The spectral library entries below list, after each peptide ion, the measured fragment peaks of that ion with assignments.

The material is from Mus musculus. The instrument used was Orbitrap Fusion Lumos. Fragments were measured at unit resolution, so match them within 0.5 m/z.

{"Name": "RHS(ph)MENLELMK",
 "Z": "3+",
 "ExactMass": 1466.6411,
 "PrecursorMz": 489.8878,
 "mz": [129.08,130.11,136.07,147.22,157.00,171.18,173.15,175.09,182.26,185.10,199.15,209.63,215.05,228.04,233.43,243.18,244.18,272.19,278.19,294.21,295.16,312.19,333.19,339.18,347.27,357.14,361.36,363.21,369.18,375.25,391.25,403.38,411.15,418.07,418.95,423.49,432.28,453.29,472.28,481.49,494.22,496.31,499.24,520.27,524.31,551.28,565.30,570.35,594.34,595.45,597.32,622.31,623.35,652.33,668.30,683.38,684.36,693.32,721.33,731.33,737.34,738.38,749.44,781.41],
 "intensity": [46,49,19,72,31,81,22,38,37,29,56,29,17,20,27,25,22,59,49,71,16,27,19,22,16,24,17,66,22,46,32,16,20,32,26,18,26,22,18,21,54,39,37,28,48,27,48,46,21,76,17,76,48,93,20,100,22,25,34,27,28,22,83,25],
 "label": ["a1 or y1-H2O","","","y1","","","","","b3-H3PO4++","","","","","","","","","","y2","b2","","b5-H3PO4++","","","","","b5++","b3-H3PO4","b6-H3PO4++","","y3","","","b6++","","","","","","","b4-H3PO4","","","y4","","","","","","","","","","","","","","","b5","","b6-H3PO4","","",""]}
P(correct): 0.99

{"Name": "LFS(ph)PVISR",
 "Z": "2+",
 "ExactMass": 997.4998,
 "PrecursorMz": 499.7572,
 "mz": [120.23,129.10,157.01,167.08,169.09,175.07,183.08,185.05,186.07,195.13,197.11,201.08,211.11,212.10,213.10,216.08,229.05,233.21,240.10,254.13,256.18,261.12,262.11,266.12,285.21,286.24,288.17,296.19,297.29,298.16,303.26,320.81,330.23,352.13,353.12,354.15,357.16,369.20,371.08,375.23,376.34,385.40,394.22,398.44,401.45,403.11,428.29,451.43,474.30,481.27,482.22,502.41,571.37,572.29,588.39,594.38,640.34,641.34,668.36,787.44,788.43,804.57,805.43,901.58],
 "intensity": [25,24,17,35,40,51,35,25,25,34,19,53,18,19,21,18,27,69,18,17,19,22,22,22,24,37,18,18,17,19,21,55,23,17,39,18,24,28,27,60,18,26,31,18,21,21,42,84,37,28,24,16,100,34,20,45,54,20,26,38,20,54,17,18],
 "label": ["immonium F","","","","","y1","","","","","","","","","","","","a2","","","","b2","y2","","","y5++","","","","","","y6-H3PO4++","b3-H3PO4","","","","","","","y3","y3 13C","","y7-H3PO4++","","","","b3","","y4","","","","y5","y5 13C","","","y6-H3PO4","y6-H3PO4 13C","","y7-H3PO4","y7-H3PO4 13C","","",""]}
P(correct): 0.99